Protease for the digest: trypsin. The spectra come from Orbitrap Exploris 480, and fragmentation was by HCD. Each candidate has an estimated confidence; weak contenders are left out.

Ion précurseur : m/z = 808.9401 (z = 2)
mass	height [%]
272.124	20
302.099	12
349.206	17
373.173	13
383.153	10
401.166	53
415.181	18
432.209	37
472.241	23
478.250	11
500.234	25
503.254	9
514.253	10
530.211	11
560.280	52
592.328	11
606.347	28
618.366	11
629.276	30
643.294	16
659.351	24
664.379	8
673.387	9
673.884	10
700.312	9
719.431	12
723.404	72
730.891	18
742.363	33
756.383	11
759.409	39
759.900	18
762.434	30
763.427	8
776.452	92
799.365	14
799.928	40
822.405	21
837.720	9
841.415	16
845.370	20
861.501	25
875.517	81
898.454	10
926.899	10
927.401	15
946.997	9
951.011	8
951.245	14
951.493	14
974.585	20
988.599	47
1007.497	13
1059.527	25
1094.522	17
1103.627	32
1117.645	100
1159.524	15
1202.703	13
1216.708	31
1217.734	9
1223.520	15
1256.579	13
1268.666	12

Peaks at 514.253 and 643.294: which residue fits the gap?
The match is glutamate (E): gap 129.041, residue mass 129.043.

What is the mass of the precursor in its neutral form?
Computed: 1615.866 Da. Method: (m/z − 1.00728) × 2.

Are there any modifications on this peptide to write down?
No modifications to list.

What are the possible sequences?
VGEEVEIVGIKDTTK, very high, 99%

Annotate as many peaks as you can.
y3 349.206
b4 415.181
b5 514.253
y5 592.328
b6 643.294
y13(2+) 730.891
b7 756.383
y14(2+) 759.409
y7 762.434
precursor-H2O(2+) 799.928
y8 861.501
y9 974.585
y10 1103.627
y11 1202.703
b12 1268.666

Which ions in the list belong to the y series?
y3, y5, y7, y8, y9, y10, y11, y13 and y14.